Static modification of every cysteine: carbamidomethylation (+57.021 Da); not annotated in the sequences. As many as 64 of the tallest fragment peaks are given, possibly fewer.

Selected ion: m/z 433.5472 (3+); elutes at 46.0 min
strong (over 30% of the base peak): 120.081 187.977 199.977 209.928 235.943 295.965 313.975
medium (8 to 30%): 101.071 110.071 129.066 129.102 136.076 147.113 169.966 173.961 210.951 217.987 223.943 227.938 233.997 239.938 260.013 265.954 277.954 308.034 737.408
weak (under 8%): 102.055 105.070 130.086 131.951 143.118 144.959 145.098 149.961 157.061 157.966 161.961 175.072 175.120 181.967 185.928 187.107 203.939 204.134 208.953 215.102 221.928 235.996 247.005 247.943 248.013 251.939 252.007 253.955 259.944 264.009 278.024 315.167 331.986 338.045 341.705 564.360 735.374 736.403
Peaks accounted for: none made
Best candidate: no reliable match

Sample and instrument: Organism: Homo sapiens. The sample was digested using trypsin. Acquired with HCD fragmentation.